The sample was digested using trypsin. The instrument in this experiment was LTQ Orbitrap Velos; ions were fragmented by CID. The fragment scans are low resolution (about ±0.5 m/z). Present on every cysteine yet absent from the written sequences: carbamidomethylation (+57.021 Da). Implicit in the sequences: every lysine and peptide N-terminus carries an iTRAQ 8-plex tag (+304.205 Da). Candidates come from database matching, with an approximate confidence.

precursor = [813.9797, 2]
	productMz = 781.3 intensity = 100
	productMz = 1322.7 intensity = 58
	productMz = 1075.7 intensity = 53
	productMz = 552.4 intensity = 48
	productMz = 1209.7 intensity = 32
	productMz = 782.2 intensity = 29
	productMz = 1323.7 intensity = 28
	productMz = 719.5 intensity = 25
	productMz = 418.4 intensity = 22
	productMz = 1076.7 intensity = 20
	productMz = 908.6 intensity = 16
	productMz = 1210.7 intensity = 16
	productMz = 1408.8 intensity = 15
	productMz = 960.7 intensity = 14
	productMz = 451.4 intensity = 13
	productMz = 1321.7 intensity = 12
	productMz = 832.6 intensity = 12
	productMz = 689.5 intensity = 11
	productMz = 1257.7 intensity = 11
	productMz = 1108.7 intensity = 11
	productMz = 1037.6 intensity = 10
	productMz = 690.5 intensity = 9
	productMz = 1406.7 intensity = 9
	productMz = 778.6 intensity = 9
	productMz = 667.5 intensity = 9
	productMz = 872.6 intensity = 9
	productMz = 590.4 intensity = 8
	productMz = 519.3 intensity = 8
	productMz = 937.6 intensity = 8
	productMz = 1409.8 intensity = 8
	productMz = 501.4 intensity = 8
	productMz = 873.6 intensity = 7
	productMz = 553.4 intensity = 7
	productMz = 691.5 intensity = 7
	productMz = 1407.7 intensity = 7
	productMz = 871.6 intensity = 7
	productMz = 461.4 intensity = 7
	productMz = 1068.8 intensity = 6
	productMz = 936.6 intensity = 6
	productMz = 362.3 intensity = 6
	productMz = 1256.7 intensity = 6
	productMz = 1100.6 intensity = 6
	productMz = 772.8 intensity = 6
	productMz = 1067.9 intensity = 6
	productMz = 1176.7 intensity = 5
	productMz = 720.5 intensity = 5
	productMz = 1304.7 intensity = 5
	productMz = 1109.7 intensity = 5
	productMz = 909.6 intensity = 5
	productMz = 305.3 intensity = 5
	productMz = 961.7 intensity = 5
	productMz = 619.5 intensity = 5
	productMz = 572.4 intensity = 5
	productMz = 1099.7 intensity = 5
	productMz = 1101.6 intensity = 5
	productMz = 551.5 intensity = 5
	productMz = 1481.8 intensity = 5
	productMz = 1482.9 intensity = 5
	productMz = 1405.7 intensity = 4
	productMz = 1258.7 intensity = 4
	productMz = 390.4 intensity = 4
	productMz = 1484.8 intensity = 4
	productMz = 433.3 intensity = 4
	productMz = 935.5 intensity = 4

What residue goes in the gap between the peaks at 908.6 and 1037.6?
The gap equals 129.0 and corresponds to glutamate (E), which has a residue mass of 129.0.

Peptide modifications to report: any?
Negative.

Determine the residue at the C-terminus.
K (lysine).

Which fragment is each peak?
451.4 -> y1, 552.4 -> y2, 667.5 -> y3, 908.6 -> y5, 1037.6 -> y6, 1108.7 -> y7, 1209.7 -> y8, 418.4 -> b1, 590.4 -> b3, 719.5 -> b4, 832.6 -> b5, 960.7 -> b6, 1075.7 -> b7, 1176.7 -> b8, 433.3 -> y1-18, 778.6 -> y4-17, 501.4 -> b2-18, 572.4 -> b3-18, 390.4 -> a1, 519.3 -> b2 or y6^2, 553.4 -> y2 13C, 720.5 -> b4 13C, 909.6 -> y5 13C, 961.7 -> b6 13C, 1076.7 -> b7 13C, 1109.7 -> y7 13C, 1210.7 -> y8 13C

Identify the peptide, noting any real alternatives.
LTAELQDTK
Reliability: firm, 99%

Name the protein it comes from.
Unconventional myosin-XVIIIa (Myo18a, D3ZFD0, Rattus norvegicus), residues 1425 to 1433.

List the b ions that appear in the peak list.
b1, b3, b4, b5, b6, b7 and b8.